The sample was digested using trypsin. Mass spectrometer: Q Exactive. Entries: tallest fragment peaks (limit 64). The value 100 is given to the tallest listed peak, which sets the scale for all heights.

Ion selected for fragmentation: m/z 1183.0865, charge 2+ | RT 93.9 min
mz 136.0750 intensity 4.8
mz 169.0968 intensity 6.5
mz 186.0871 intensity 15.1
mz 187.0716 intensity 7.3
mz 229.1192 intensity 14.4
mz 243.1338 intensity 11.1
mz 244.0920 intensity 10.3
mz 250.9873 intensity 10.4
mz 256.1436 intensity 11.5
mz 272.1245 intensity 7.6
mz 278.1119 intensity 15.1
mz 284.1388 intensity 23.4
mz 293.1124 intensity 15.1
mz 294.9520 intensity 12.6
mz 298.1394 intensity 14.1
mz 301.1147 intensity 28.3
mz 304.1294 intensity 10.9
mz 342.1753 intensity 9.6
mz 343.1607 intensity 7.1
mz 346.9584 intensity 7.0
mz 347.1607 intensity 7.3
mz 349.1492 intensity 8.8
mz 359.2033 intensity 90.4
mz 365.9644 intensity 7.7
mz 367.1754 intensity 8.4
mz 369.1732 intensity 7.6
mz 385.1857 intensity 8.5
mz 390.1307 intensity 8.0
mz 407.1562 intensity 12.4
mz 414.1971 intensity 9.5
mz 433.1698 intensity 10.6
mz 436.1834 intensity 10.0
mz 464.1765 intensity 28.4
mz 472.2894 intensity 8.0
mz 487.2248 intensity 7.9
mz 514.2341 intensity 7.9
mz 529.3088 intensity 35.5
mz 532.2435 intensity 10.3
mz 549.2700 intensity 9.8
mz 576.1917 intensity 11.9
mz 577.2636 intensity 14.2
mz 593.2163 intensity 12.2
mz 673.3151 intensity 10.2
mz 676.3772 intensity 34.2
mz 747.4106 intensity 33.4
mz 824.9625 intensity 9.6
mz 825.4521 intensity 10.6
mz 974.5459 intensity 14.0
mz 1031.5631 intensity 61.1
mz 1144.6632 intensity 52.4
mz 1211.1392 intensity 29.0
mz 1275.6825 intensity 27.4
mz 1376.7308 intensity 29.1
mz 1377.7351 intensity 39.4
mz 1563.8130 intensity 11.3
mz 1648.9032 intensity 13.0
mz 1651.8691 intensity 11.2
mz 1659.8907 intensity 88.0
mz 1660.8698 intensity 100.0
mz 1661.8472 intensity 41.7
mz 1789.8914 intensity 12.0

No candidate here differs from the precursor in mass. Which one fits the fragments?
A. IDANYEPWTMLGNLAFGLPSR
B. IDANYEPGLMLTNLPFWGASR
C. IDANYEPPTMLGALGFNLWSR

A = IDANYEPWTMLGNLAFGLPSR.

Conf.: near certain, 99%
Interpreted peaks: Imm-Y at 136.0750, internal AN at 186.0871, internal DA at 187.0716, b2 at 229.1192, internal PW-CO at 256.1436, internal NY at 278.1119, internal PW at 284.1388, internal YE at 293.1124, internal DAN at 301.1147, y3-NH3 at 342.1753, internal ANY at 349.1492, y3 at 359.2033, internal PWT-H2O at 367.1754, internal PWT at 385.1857, internal NYE at 407.1562, b4 at 414.1971, internal DANY at 464.1765, y4 at 472.2894, internal EPWT at 514.2341, y5 at 529.3088, a5 at 549.2700, b5 at 577.2636, y6 at 676.3772, y7 at 747.4106, y9 at 974.5459, y10 at 1031.5631, y11 at 1144.6632, y12 at 1275.6825, y13 at 1376.7308, y13 isotope at 1377.7351, y15 at 1659.8907, y15 isotope at 1660.8698, y15 2nd isotope at 1661.8472